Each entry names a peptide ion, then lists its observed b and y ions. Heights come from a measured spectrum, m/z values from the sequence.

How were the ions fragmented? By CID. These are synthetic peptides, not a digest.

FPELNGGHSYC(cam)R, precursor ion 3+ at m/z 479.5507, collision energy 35
168.078	1	y(2) 2+
175.119	1	y(1)
245.128	9	b(2)
293.126	1	y(4) 2+
335.150	1	y(2)
361.656	4	y(5) 2+
374.171	5	b(3)
390.166	1	y(6) 2+
418.677	8	y(7) 2+
426.704	12	b(8) 2+
470.220	11	b(9) 2+
475.698	1	y(8) 2+
487.255	1	b(4)
498.213	5	y(3)
532.241	21	y(9) 2+
585.245	19	y(4)
596.762	73	y(10) 2+
601.298	1	b(5)
631.767	1	b(11) 2+
645.288	100	y(11) 2+
658.320	1	b(6)
715.341	1	b(7)
722.304	2	y(5)
779.325	1	y(6)
836.347	1	y(7)
852.400	1	b(8)
950.390	1	y(8)
1063.474	1	y(9)
1102.495	1	b(10)
1192.516	1	y(10)

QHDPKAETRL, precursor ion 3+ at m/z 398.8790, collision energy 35
132.102	1	y(1)
191.079	1	b(3) 2+
195.129	1	y(3) 2+
259.650	1	y(4) 2+
266.125	1	b(2)
288.203	1	y(2)
295.169	1	y(5) 2+
339.172	1	b(6) 2+
359.216	1	y(6) 2+
381.152	16	b(3)
389.251	1	y(3)
407.743	100	y(7) 2+
465.256	1	y(8) 2+
478.204	1	b(4)
518.293	1	y(4)
532.268	1	b(9) 2+
533.786	1	y(9) 2+
589.330	5	y(5)
606.299	1	b(5)
717.425	1	y(6)
806.379	1	b(7)

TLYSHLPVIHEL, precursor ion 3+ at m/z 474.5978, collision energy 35
215.139	6	b(2)
256.147	1	y(4) 2+
261.145	1	y(2)
301.650	1	b(5) 2+
305.682	1	y(5) 2+
354.208	5	y(6) 2+
358.192	2	b(6) 2+
378.202	1	b(3)
398.203	1	y(3)
406.719	1	b(7) 2+
410.750	1	y(7) 2+
456.253	1	b(8) 2+
465.234	1	b(4)
479.279	1	y(8) 2+
511.287	1	y(4)
522.795	3	y(9) 2+
581.324	1	b(10) 2+
602.293	1	b(5)
604.327	100	y(10) 2+
610.356	1	y(5)
645.846	1	b(11) 2+
660.869	1	y(11) 2+
707.409	4	y(6)
715.377	2	b(6)
812.430	1	b(7)
820.493	1	y(7)
911.499	1	b(8)
957.552	1	y(8)
1024.583	1	b(9)
1044.584	1	y(9)

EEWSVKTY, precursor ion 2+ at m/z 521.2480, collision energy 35
182.081	11	y(1)
255.650	1	y(4) 2+
259.092	6	b(2)
283.129	15	y(2)
299.166	1	y(5) 2+
380.187	1	b(6) 2+
392.205	13	y(6) 2+
411.224	100	y(3)
430.711	3	b(7) 2+
445.172	4	b(3)
456.727	1	y(7) 2+
510.292	12	y(4)
532.204	1	b(4)
597.324	23	y(5)
631.272	4	b(5)
759.367	3	b(6)
783.404	17	y(6)
860.415	7	b(7)
912.446	1	y(7)

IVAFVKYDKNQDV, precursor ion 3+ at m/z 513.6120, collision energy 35
213.160	5	b(2)
233.113	1	y(2)
284.197	2	b(3)
302.158	1	y(5) 2+
329.718	1	b(6) 2+
361.172	1	y(3)
411.250	1	b(7) 2+
431.265	1	b(4)
441.204	1	y(7) 2+
475.215	1	y(4)
505.251	1	y(8) 2+
530.334	1	b(5)
532.811	1	b(9) 2+
554.785	1	y(9) 2+
589.832	1	b(10) 2+
603.310	1	y(5)
628.320	6	y(10) 2+
653.861	1	b(11) 2+
658.429	1	b(6)
663.838	100	y(11) 2+
711.375	2	b(12) 2+
713.372	4	y(12) 2+
718.337	1	y(6)
821.492	1	b(7)
881.400	1	y(7)
936.519	1	b(8)
1009.495	1	y(8)

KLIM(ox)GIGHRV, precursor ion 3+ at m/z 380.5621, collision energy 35
118.086	1	y(1)
121.597	1	b(2) 2+
137.597	1	y(2) 2+
178.139	1	b(3) 2+
234.638	1	y(4) 2+
242.186	2	b(2)
251.657	2	b(4) 2+
319.690	4	y(6) 2+
336.709	3	b(6) 2+
355.270	5	b(3)
365.220	2	b(7) 2+
411.246	15	y(3)
433.749	2	b(8) 2+
468.268	100	y(4)
502.306	6	b(4)
511.800	5	b(9) 2+
559.327	24	b(5)
581.352	2	y(5)
638.373	9	y(6)
672.411	3	b(6)
729.433	1	b(7)
785.409	2	y(7)
866.492	1	b(8)
898.493	1	y(8)

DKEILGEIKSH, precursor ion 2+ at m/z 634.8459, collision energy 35
243.109	16	y(2)
244.129	11	b(2)
300.174	3	b(5) 2+
307.169	1	y(5) 2+
371.204	14	y(3)
373.172	27	b(3)
392.222	2	y(7) 2+
393.206	1	b(7) 2+
484.288	27	y(4)
486.256	33	b(4)
513.285	8	y(9) 2+
557.311	3	b(10) 2+
577.332	69	y(10) 2+
599.340	59	b(5)
613.330	25	y(5)
656.361	7	b(6)
670.352	100	y(6)
783.436	82	y(7)
785.404	19	b(7)
896.520	46	y(8)
898.488	24	b(8)
1025.563	33	y(9)
1026.583	30	b(9)
1113.615	17	b(10)
1153.658	1	y(10)

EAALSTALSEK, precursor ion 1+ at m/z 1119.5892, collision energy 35
363.187	23	y(3)
385.208	9	b(4)
472.240	4	b(5)
476.271	59	y(4)
547.309	57	y(5)
573.288	8	b(6)
644.325	39	b(7)
648.356	59	y(6)
735.388	100	y(7)
757.409	26	b(8)
844.441	7	b(9)
848.472	43	y(8)
919.509	58	y(9)
973.484	10	b(10)
990.547	31	y(10)

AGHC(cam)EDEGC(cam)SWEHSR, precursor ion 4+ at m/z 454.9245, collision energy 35
129.066	2	b(2)
175.119	3	y(1)
200.109	3	y(3) 2+
262.151	4	y(2)
264.630	4	y(4) 2+
266.125	3	b(3)
278.103	4	b(5) 2+
321.136	4	y(7) 3+
335.616	34	b(6) 2+
340.143	18	y(8) 3+
357.670	9	y(5) 2+
383.158	4	y(9) 3+
399.210	17	y(3)
400.137	22	b(7) 2+
401.186	42	y(6) 2+
421.500	12	y(10) 3+
426.155	10	b(4)
428.648	14	b(8) 2+
464.514	2	y(11) 3+
481.201	27	y(7) 2+
508.663	5	b(9) 2+
509.712	100	y(8) 2+
517.858	13	y(12) 3+
519.182	2	b(13) 3+
528.253	11	y(4)
552.180	5	b(10) 2+
555.198	7	b(5)
563.544	2	y(13) 3+
574.233	32	y(9) 2+
631.746	18	y(10) 2+
645.219	14	b(11) 2+
670.225	5	b(6)
696.268	13	y(11) 2+
709.740	1	b(12) 2+
714.332	2	y(5)
776.283	1	y(12) 2+
778.270	1	b(13) 2+
799.268	4	b(7)
801.364	4	y(6)
821.786	1	b(14) 2+
856.289	1	b(8)
873.323	1	y(14) 2+
961.394	1	y(7)
1103.352	1	b(10)